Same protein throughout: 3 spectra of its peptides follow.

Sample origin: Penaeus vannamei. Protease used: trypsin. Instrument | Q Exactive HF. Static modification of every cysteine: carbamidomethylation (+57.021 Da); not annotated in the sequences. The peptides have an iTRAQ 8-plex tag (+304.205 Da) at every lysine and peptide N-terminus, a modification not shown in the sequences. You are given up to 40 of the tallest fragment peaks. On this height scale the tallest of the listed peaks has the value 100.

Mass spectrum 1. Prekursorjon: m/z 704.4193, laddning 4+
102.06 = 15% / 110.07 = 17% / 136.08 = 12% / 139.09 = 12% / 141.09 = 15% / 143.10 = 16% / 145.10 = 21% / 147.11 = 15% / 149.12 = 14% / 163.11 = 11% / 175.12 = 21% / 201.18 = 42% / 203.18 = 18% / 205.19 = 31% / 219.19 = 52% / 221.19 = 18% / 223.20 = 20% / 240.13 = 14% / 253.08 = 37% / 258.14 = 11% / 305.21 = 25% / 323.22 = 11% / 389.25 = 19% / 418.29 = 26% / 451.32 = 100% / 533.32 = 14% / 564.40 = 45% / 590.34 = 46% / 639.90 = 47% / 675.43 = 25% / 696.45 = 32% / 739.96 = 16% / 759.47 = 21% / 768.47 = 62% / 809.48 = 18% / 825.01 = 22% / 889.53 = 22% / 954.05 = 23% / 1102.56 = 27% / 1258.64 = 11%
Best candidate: KLTVNNISGIEEVNMIK
Match probability: 99%
Could also be: none found
Peak labels:
ion	m/z
E immonium	102.06
int ISG-H2O	240.13
int ISG	258.14
y1	451.32
y2	564.40
b6^2	639.90
b7^2	696.45
b8^2	739.96
b9-H2O^2	759.47
b9^2	768.47
y4	809.48
b10^2	825.01
b11^2	889.53
b12^2	954.05

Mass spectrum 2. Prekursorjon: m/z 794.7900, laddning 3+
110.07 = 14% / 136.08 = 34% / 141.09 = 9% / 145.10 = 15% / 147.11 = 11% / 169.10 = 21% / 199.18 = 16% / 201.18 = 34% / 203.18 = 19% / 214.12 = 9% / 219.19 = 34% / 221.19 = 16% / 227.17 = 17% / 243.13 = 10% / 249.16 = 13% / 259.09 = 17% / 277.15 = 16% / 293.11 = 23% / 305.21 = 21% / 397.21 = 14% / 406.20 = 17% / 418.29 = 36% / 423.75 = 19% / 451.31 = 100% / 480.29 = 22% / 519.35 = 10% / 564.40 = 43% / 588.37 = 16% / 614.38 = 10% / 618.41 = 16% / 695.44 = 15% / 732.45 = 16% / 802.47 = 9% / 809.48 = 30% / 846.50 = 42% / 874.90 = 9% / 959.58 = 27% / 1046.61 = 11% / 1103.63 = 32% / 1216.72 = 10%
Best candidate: LTVNNISGIEEVNMIK
Match probability: 99%
Could also be: none found
Peak labels:
ion	m/z
int VN	214.12
int IE	243.13
int EE	259.09
b1	418.29
y1	451.31
b2	519.35
y2	564.40
b3	618.41
y3	695.44
b4	732.45
y4	809.48
b5	846.50
b6	959.58
b7	1046.61
b8	1103.63
b9	1216.72

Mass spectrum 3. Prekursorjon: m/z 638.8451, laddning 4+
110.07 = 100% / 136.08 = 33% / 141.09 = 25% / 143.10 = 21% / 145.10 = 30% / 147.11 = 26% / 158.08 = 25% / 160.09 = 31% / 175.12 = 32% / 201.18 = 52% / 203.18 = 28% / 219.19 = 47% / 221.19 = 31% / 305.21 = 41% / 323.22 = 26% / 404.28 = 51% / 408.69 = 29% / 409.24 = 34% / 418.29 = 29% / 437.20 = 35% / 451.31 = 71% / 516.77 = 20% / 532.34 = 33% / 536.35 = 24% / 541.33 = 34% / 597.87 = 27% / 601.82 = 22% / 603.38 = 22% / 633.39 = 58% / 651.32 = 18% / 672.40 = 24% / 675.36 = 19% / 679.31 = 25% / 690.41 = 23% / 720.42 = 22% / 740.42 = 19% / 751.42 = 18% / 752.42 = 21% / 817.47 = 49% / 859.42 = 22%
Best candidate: VQASLNANTFAVSGHADNK
Match probability: 99%
Could also be: none found
Peak labels:
ion	m/z
H immonium	110.07
b1	404.28
y1	451.31
y7^2	516.77
b2	532.34
y9^2	601.82
b3	603.38
b4-H2O	672.40
y10^2	675.36
b4	690.41
y4	751.42

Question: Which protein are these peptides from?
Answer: Transcription factor BTF3 (C7M84_019197, A0A3R7LS46).

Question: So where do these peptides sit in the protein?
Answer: KLTVNNISGIEEVNMIK (47-63), LTVNNISGIEEVNMIK (48-63), VQASLNANTFAVSGHADNK (76-94).

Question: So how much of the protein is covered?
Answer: 36 of 155 amino acid residues (23%).